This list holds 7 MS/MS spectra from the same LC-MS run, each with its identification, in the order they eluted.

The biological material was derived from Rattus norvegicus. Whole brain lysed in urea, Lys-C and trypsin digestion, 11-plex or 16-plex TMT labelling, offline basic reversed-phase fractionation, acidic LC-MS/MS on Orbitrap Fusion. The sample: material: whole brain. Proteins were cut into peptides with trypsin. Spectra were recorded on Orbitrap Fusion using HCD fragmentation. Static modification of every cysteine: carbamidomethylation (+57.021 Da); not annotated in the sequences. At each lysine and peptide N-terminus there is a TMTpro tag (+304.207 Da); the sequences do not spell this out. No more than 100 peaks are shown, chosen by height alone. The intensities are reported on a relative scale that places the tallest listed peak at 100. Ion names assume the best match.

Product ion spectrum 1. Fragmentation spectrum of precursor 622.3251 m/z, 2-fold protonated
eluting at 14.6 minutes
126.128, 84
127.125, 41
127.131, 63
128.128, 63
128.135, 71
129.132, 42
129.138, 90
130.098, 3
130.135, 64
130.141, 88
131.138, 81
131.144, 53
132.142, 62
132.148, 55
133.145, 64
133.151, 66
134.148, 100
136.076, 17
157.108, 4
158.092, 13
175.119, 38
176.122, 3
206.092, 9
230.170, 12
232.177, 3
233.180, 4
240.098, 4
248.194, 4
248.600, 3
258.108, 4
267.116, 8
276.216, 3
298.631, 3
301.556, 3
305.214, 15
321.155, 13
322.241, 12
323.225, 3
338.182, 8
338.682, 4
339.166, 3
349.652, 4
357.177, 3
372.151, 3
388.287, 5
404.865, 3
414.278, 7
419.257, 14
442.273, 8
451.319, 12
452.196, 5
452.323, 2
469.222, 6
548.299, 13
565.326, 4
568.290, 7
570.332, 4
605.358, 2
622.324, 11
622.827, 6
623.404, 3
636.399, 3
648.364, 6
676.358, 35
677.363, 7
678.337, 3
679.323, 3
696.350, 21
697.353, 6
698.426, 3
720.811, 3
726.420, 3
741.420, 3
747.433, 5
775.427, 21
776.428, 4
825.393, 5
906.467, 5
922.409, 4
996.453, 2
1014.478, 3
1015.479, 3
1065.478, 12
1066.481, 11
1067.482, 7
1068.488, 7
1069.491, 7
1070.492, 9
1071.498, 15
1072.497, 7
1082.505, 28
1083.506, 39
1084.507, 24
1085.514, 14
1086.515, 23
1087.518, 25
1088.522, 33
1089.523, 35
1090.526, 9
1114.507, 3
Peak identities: 175.12 y1 +R, 338.18 y2 +Y, 469.22 y3 +M, 568.29 y4 +V, 696.35 y5 +Q, 825.39 y6 +E, 419.26 b1 +N, 548.30 b2 +E, 676.36 b3 +Q, 775.43 b4 +V, 906.47 b5 +M, 157.11 y1-H2O, 158.09 y1-NH3, 321.16 y2-NH3, 452.20 y3-NH3, 679.32 y5-NH3, 648.36 a3, 747.43 a4, 622.32 parent++, 339.17 internal EQV-H2O, 357.18 internal EQV, 136.08 imm(Y), 305.21 intact tag, 126.13 reporter ion, 127.13 reporter ion, 127.13 reporter ion, 128.13 reporter ion, 128.14 reporter ion, 129.13 reporter ion, 129.14 reporter ion, 130.14 reporter ion, 130.14 reporter ion, 131.14 reporter ion, 131.14 reporter ion, 132.14 reporter ion, 132.15 reporter ion, 133.15 reporter ion, 133.15 reporter ion, 134.15 reporter ion, 176.12 y1 isotope, 622.83 parent++ isotope, 677.36 b3 isotope, 697.35 y5 isotope, 776.43 b4 isotope
Potential peptides:
1. NEQVMYR	high
Mods: only the fixed ones
Matched intensity: 74%
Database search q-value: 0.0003
Observed mass: 1242.636 Da

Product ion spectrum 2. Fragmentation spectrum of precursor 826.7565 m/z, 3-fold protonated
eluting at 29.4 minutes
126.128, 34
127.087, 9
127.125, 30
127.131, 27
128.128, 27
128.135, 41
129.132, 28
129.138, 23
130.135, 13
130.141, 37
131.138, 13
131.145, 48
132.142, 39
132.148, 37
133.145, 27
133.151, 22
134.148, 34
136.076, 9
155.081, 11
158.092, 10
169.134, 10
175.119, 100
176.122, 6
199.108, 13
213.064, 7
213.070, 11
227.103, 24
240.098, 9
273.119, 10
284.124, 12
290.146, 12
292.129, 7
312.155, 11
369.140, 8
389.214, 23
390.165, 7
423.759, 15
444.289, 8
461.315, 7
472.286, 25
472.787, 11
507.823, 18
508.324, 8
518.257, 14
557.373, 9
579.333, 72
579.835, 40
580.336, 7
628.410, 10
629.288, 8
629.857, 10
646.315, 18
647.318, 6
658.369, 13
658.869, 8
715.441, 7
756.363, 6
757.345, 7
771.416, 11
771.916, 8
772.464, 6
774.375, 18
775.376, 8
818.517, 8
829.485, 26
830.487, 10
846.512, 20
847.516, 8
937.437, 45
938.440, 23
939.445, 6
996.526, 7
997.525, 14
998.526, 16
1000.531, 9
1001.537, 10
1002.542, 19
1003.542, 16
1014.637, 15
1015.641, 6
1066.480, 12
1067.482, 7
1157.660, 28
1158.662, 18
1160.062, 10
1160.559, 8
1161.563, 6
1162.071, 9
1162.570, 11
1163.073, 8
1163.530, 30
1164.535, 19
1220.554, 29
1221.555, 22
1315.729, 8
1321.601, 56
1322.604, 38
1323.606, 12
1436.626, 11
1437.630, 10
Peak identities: 175.12 y1 +R, 290.15 y2 +D, 389.21 y3 +V, 518.26 y4 +E, 646.32 y5 +Q, 774.38 y6 +Q, 937.44 y7 +Y, 1066.48 y8 +E, 1163.53 y9 +P, 1220.55 y10 +G, 1321.60 y11 +T, 1436.63 y12 +D, 461.32 b1 +R, 846.51 b6, 423.76 b6++, 472.29 b7++ +P, 1157.66 b9 +VD, 579.33 b9++, 629.86 b10++ +T, 1315.73 b11 +G, 658.37 b11++, 771.42 b13++ +PE, 158.09 y1-NH3, 273.12 y2-NH3, 629.29 y5-NH3, 756.36 y6-H2O, 757.35 y6-NH3, 557.37 b2-NH3, 628.41 b3-NH3, 715.44 b4-NH3, 772.46 b5-NH3, 829.49 b6-NH3, 818.52 a6, 127.09 internal GP-CO, 155.08 internal GP, 199.11 internal PE-CO, 227.10 internal PE, 284.12 internal GPE, 292.13 internal YQ, 312.16 internal PVD, 390.17 internal PEY, 136.08 imm(Y), 126.13 reporter ion, 127.13 reporter ion, 127.13 reporter ion, 128.13 reporter ion, 128.14 reporter ion, 129.13 reporter ion, 129.14 reporter ion, 130.14 reporter ion, 130.14 reporter ion, 131.14 reporter ion, 131.15 reporter ion, 132.14 reporter ion, 132.15 reporter ion, 133.15 reporter ion, 133.15 reporter ion, 134.15 reporter ion, 176.12 y1 isotope, 472.79 b7++ isotope, 579.84 b9++ isotope, 580.34 b9++ 2nd isotope, 647.32 y5 isotope, 658.87 b11++ isotope, 771.92 b13++ isotope, 775.38 y6 isotope, 830.49 b6-NH3 isotope, 847.52 b6 isotope, 938.44 y7 isotope, 939.45 y7 2nd isotope, 1067.48 y8 isotope, 1158.66 b9 isotope, 1164.54 y9 isotope, 1221.56 y10 isotope, 1322.60 y11 isotope, 1323.61 y11 2nd isotope, 1437.63 y12 isotope
Potential peptides:
1. RLASGGPVDTGPEYQQEVDR	high
Mods: only the fixed ones
Matched intensity: 86%
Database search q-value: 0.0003
Observed mass: 2477.248 Da

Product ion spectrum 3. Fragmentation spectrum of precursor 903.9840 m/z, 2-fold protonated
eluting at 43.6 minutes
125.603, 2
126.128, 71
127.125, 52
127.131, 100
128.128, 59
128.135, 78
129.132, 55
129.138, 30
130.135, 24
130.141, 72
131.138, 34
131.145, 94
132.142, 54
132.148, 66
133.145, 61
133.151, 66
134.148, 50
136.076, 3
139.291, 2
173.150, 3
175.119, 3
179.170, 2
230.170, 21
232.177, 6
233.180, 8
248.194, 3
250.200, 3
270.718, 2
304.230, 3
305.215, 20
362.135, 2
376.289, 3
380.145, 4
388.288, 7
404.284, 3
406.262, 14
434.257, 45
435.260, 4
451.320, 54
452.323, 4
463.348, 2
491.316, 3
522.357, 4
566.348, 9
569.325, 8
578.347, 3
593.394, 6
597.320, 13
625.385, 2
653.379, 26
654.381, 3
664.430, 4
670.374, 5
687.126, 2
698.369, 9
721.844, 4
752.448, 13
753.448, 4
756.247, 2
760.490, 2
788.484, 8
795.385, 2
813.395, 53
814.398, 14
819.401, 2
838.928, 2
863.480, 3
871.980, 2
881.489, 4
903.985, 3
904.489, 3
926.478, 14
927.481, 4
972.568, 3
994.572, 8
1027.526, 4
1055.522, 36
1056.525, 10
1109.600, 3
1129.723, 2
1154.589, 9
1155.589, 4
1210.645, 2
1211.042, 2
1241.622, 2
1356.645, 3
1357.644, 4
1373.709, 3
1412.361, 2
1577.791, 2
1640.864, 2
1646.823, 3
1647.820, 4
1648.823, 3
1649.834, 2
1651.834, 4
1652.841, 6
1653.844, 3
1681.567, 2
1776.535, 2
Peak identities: 451.32 y1 +K, 566.35 y2 +D, 653.38 y3 +S, 752.45 y4 +V, 881.49 y5 +E, 994.57 y6 +L, 1109.60 y7 +D, 1210.65 y8 +T, 1373.71 y9 +Y, 434.26 b1 +E, 597.32 b2 +Y, 698.37 b3 +T, 813.40 b4 +D, 926.48 b5 +L, 1055.52 b6 +E, 1154.59 b7 +V, 1241.62 b8 +S, 1356.65 b9 +D, 863.48 y5-H2O, 795.39 b4-H2O, 406.26 a1, 569.33 a2, 670.37 a3, 1027.53 a6, 903.99 parent++, 362.14 internal YTD-H2O, 380.15 internal YTD, 136.08 imm(Y), 305.22 intact tag, 126.13 reporter ion, 127.13 reporter ion, 127.13 reporter ion, 128.13 reporter ion, 128.14 reporter ion, 129.13 reporter ion, 129.14 reporter ion, 130.14 reporter ion, 130.14 reporter ion, 131.14 reporter ion, 131.15 reporter ion, 132.14 reporter ion, 132.15 reporter ion, 133.15 reporter ion, 133.15 reporter ion, 134.15 reporter ion, 435.26 b1 isotope, 452.32 y1 isotope, 654.38 y3 isotope, 753.45 y4 isotope, 814.40 b4 isotope, 904.49 parent++ isotope, 927.48 b5 isotope, 1056.53 b6 isotope, 1155.59 b7 isotope, 1357.64 b9 isotope
Potential peptides:
1. EYTDLEVSDK	high
Mods: only the fixed ones
Matched intensity: 90%
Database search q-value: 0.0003
Observed mass: 1805.953 Da

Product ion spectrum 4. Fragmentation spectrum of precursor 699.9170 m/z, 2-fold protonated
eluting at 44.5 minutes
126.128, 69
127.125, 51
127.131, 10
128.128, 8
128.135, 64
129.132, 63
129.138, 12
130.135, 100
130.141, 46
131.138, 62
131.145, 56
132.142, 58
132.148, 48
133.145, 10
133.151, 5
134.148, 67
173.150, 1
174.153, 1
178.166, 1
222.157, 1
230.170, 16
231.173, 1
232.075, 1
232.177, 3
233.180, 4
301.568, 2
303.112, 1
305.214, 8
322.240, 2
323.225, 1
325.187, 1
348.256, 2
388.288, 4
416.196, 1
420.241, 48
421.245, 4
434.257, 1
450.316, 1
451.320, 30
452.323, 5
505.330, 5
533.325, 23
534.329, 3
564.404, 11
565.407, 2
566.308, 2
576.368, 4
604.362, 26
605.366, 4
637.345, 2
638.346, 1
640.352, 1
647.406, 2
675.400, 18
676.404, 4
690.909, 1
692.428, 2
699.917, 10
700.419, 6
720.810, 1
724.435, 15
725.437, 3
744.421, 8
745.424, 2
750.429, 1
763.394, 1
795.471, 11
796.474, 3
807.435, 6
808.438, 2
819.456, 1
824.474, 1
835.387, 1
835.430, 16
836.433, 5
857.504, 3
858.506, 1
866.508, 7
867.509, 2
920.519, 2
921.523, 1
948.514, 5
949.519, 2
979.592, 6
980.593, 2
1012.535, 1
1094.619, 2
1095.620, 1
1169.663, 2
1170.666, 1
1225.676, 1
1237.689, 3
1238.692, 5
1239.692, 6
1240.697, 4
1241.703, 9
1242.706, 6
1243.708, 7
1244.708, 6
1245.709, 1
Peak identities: 451.32 y1 +K, 564.40 y2 +I, 724.44 y3 +C, 795.47 y4 +A, 866.51 y5 +A, 979.59 y6 +L, 420.24 b1 +D, 533.33 b2 +L, 604.36 b3 +A, 675.40 b4 +A, 835.43 b5 +C, 948.51 b6 +I, 505.33 a2, 576.37 a3, 647.41 a4, 807.44 a5, 920.52 a6, 690.91 parent-H2O++, 699.92 parent++, 232.08 internal AC, 303.11 internal AAC, 416.20 internal LAAC, 305.21 intact tag, 126.13 reporter ion, 127.13 reporter ion, 127.13 reporter ion, 128.13 reporter ion, 128.14 reporter ion, 129.13 reporter ion, 129.14 reporter ion, 130.14 reporter ion, 130.14 reporter ion, 131.14 reporter ion, 131.15 reporter ion, 132.14 reporter ion, 132.15 reporter ion, 133.15 reporter ion, 133.15 reporter ion, 134.15 reporter ion, 421.25 b1 isotope, 452.32 y1 isotope, 534.33 b2 isotope, 565.41 y2 isotope, 605.37 b3 isotope, 676.40 b4 isotope, 700.42 parent++ isotope, 725.44 y3 isotope, 796.47 y4 isotope, 808.44 a5 isotope, 836.43 b5 isotope, 867.51 y5 isotope, 921.52 a6 isotope, 949.52 b6 isotope, 980.59 y6 isotope
Potential peptides:
1. DLAACIK	high
Mods: only the fixed ones
Matched intensity: 89%
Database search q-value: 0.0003
Observed mass: 1397.819 Da

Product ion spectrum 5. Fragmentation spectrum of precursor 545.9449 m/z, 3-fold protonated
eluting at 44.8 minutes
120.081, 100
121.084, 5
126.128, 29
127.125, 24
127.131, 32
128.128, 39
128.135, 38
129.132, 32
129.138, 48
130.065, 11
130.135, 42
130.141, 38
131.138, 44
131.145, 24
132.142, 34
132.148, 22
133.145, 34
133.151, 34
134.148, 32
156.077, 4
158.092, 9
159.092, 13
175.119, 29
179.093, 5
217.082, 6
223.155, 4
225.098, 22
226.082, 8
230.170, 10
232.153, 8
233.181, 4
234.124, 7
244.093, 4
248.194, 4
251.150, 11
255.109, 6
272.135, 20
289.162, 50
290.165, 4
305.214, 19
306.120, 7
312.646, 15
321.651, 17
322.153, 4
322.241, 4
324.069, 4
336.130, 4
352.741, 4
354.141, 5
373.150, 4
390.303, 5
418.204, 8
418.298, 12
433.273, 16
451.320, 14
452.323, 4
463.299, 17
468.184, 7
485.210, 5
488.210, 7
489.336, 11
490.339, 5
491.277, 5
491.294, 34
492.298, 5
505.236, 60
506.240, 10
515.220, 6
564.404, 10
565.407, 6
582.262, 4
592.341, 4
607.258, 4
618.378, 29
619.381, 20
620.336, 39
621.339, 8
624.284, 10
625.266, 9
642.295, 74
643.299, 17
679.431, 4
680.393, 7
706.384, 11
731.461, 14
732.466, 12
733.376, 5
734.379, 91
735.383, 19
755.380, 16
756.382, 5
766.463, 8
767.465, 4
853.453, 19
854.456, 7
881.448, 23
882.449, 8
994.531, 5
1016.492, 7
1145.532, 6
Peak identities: 175.12 y1 +R, 289.16 y2 +N, 418.20 y3 +E, 505.24 y4 +S, 642.30 y5 +H, 321.65 y5++, 755.38 y6 +I, 1016.49 y8 +NF, 1145.53 y9 +E, 491.29 b1 +W, 620.34 b2 +E, 734.38 b3 +N, 881.45 b4 +F, 994.53 b5 +I, 158.09 y1-NH3, 272.14 y2-NH3, 488.21 y4-NH3, 624.28 y5-H2O, 625.27 y5-NH3, 312.65 y5-H2O++, 463.30 a1, 592.34 a2, 706.38 a3, 853.45 a4, 217.08 internal SE, 223.16 internal IH-CO, 225.10 internal HS, 226.08 internal EN-H2O, 244.09 internal EN, 251.15 internal IH, 336.13 internal HSE-H2O, 354.14 internal HSE, 468.18 internal HSEN, 120.08 imm(F), 159.09 imm(W), 305.21 intact tag, 126.13 reporter ion, 127.13 reporter ion, 127.13 reporter ion, 128.13 reporter ion, 128.14 reporter ion, 129.13 reporter ion, 129.14 reporter ion, 130.14 reporter ion, 130.14 reporter ion, 131.14 reporter ion, 131.15 reporter ion, 132.14 reporter ion, 132.15 reporter ion, 133.15 reporter ion, 133.15 reporter ion, 134.15 reporter ion, 121.08 imm(F) isotope, 290.17 y2 isotope, 322.15 y5++ isotope, 492.30 b1 isotope, 506.24 y4 isotope, 621.34 b2 isotope, 643.30 y5 isotope, 735.38 b3 isotope, 756.38 y6 isotope, 854.46 a4 isotope, 882.45 b4 isotope
Potential peptides:
1. WENFIHSENR	high
Mods: only the fixed ones
Matched intensity: 83%
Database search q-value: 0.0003
Observed mass: 1634.813 Da
Another precursor seems to contribute: LAELHSDLK [z=3] - 451.32 y1, 489.34 b2, 564.40 y2, 618.38 b3, 679.43 y3, 731.46 b4, 766.46 y4

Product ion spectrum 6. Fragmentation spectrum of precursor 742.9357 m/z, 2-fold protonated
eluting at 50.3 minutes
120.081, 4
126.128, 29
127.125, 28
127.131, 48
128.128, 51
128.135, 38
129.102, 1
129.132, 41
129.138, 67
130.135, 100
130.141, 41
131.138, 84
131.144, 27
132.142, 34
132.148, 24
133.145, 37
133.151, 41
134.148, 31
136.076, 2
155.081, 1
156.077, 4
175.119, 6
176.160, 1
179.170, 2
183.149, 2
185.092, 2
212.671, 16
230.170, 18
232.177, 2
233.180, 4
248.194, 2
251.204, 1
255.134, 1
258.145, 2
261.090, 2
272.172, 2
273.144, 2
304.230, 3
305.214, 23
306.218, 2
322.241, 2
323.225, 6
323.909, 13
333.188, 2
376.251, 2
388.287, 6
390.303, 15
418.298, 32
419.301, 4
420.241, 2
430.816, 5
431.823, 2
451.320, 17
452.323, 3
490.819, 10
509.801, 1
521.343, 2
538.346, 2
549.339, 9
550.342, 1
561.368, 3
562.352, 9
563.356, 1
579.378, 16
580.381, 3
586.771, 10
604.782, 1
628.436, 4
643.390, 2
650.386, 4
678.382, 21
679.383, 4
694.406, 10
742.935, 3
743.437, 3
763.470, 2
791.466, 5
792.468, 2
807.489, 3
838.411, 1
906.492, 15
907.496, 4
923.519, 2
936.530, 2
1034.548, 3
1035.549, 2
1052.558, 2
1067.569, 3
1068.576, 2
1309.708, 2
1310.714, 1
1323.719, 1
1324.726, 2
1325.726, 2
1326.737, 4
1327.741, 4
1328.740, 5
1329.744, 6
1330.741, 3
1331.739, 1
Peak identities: 451.32 y1 +K, 579.38 y2 +Q, 694.41 y3 +D, 807.49 y4 +I, 936.53 y5 +E, 1067.57 y6 +M, 418.30 b1 +L, 549.34 b2 +M, 678.38 b3 +E, 791.47 b4 +I, 906.49 b5 +D, 1034.55 b6 +Q, 561.37 y2-H2O, 562.35 y2-NH3, 390.30 a1, 521.34 a2, 650.39 a3, 763.47 a4, 742.94 parent++, 261.09 internal ME, 305.21 intact tag, 126.13 reporter ion, 127.13 reporter ion, 127.13 reporter ion, 128.13 reporter ion, 128.14 reporter ion, 129.13 reporter ion, 129.14 reporter ion, 130.14 reporter ion, 130.14 reporter ion, 131.14 reporter ion, 131.14 reporter ion, 132.14 reporter ion, 132.15 reporter ion, 133.15 reporter ion, 133.15 reporter ion, 134.15 reporter ion, 306.22 intact tag isotope, 419.30 b1 isotope, 452.32 y1 isotope, 550.34 b2 isotope, 563.36 y2-NH3 isotope, 580.38 y2 isotope, 679.38 b3 isotope, 743.44 parent++ isotope, 792.47 b4 isotope, 907.50 b5 isotope, 1035.55 b6 isotope, 1068.58 y6 isotope
Potential peptides:
1. LMEIDQK	high
Mods: only the fixed ones
Matched intensity: 84%
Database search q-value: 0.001
Observed mass: 1483.857 Da

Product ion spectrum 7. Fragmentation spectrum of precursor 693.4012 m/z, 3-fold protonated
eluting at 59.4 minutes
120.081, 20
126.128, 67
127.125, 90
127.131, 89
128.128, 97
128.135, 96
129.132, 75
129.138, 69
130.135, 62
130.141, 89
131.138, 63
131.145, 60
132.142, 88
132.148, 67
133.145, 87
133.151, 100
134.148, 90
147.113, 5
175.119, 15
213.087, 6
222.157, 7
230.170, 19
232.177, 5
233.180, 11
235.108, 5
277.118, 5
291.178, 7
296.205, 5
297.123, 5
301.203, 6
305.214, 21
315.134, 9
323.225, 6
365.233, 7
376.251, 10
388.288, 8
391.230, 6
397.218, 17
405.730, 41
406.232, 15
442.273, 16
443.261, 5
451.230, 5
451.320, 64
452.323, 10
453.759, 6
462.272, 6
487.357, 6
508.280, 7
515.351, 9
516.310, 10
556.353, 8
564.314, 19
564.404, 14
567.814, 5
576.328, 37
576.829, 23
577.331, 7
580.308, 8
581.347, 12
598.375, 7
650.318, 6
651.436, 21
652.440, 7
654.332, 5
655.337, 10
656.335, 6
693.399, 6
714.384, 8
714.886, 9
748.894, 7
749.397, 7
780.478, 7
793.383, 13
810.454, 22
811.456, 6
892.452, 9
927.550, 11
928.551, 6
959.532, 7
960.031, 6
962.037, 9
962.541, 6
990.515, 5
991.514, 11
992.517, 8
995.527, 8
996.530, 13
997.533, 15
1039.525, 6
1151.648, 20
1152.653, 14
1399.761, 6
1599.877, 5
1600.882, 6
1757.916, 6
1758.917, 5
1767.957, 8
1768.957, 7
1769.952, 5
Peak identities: 451.32 y1 +K, 564.40 y2 +L, 651.44 y3 +S, 780.48 y4 +E, 927.55 y5 +F, 442.27 b1 +H, 598.38 b2 +R, 810.45 b4 +PD, 405.73 b4++, 462.27 b5++ +L, 1151.65 b7 +LD, 576.33 b7++, 714.38 b9++ +FE, 581.35 b2-NH3, 291.18 b2-NH3++, 397.22 b4-NH3++, 453.76 b5-NH3++, 567.81 b7-NH3++, 748.89 b10-H2O++, 693.40 parent+++, 213.09 internal PD, 277.12 internal FE, 120.08 imm(F), 305.21 intact tag, 126.13 reporter ion, 127.13 reporter ion, 127.13 reporter ion, 128.13 reporter ion, 128.14 reporter ion, 129.13 reporter ion, 129.14 reporter ion, 130.14 reporter ion, 130.14 reporter ion, 131.14 reporter ion, 131.15 reporter ion, 132.14 reporter ion, 132.15 reporter ion, 133.15 reporter ion, 133.15 reporter ion, 134.15 reporter ion, 406.23 b4++ isotope, 452.32 y1 isotope, 576.83 b7++ isotope, 577.33 b7++ 2nd isotope, 652.44 y3 isotope, 714.89 b9++ isotope, 749.40 b10-H2O++ isotope, 811.46 b4 isotope, 928.55 y5 isotope, 1152.65 b7 isotope
Potential peptides:
1. HRPDLLDFESLK	high
Mods: only the fixed ones
Matched intensity: 82%
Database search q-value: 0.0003
Observed mass: 2077.182 Da